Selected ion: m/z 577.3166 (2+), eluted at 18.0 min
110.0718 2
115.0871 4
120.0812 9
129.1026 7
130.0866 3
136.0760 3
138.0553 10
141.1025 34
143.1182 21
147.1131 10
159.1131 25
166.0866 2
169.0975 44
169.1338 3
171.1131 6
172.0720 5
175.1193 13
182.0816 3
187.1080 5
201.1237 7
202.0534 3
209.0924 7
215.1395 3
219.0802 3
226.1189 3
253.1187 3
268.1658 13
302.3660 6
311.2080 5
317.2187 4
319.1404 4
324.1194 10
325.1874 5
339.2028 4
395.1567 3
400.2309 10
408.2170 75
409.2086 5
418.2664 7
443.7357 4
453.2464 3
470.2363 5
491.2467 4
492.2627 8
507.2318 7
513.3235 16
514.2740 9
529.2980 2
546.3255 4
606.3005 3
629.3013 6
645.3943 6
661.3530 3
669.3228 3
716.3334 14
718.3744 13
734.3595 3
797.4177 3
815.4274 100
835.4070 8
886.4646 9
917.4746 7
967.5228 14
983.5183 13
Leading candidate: GLPAPGGIQSEK
ID confidence: firm
Modified residues: none
Chemical formula: C50H84N14O17
Calculated mass: 1152.6139 Da
Mass error: +4.1 ppm
Share of listed intensity explained: 59%
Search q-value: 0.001
Organism: Legionella pneumophila
Precursor neutral mass: 1152.619 Da
Residues the ladder does not order: G1-L2, G7-I8, Q9-E11
Marked peaks:
y1-18: 129.1026
y1-17: 130.0866
int(PA-28): 141.1025
a2: 143.1182
y1: 147.1131
int(PA): 169.0975
b2: 171.1131
int(APG): 226.1189
b3: 268.1658
a4: 311.2080
int(PGGI): 325.1874
b4: 339.2028
y8^2+: 408.2170
y9^2+: 443.7357
int(PGGIQ): 453.2464
y4: 491.2467
y10^2+: 492.2627
y6: 661.3530
y7: 718.3744
y8-18: 797.4177
y8: 815.4274
y9: 886.4646
y10: 983.5183

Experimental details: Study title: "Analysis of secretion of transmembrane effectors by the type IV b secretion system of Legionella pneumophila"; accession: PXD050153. The analysed material came from Legionella pneumophila. The sample was digested using trypsin. Fragmentation was carried out by HCD, with Q Exactive as the instrument.